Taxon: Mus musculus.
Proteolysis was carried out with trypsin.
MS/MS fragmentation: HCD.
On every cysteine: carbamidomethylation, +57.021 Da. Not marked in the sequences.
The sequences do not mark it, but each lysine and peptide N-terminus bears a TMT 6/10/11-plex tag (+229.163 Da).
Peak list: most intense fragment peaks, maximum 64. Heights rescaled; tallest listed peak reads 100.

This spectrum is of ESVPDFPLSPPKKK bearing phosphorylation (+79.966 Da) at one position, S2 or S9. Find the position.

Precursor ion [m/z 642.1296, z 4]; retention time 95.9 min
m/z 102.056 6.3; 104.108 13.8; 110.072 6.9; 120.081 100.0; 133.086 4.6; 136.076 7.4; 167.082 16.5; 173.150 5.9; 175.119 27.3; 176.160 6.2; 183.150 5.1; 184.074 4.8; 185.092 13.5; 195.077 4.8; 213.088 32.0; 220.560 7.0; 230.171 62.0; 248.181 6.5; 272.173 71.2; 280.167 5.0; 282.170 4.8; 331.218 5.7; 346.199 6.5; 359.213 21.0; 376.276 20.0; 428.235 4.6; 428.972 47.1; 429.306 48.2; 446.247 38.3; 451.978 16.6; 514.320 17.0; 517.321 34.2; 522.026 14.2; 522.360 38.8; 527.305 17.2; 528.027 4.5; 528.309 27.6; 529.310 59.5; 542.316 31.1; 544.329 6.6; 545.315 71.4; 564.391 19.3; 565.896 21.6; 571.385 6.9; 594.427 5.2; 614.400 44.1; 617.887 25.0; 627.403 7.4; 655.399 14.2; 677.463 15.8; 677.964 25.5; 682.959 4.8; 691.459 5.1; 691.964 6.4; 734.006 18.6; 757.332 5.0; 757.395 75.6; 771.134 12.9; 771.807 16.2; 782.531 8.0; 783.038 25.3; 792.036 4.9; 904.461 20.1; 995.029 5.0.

The modification is on S9: ESVPDFPLS(ph)PPKKK. What is seen for b2+ at 446.247, b3+ at 545.315 and b5+ at 757.395 fits S9 and does not fit S2.

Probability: 99%
Assigned peaks: 102.056 E immonium; 120.081 F immonium; 230.171 whole tag; 331.218 a1+; 359.213 b1+; 376.276 y1+; 428.235 b2-H2O+; 428.972 y5+++; 429.306 y5+++ iso1; 446.247 b2+; 517.321 a3+; 527.305 b3-H2O+; 545.315 b3+; 594.427 y4++; 677.463 y6-H3PO4++; 677.964 y6-H3PO4++ iso1; 734.006 y7-H3PO4++; 757.395 b5+; 782.531 y8-H3PO4++; 904.461 b6+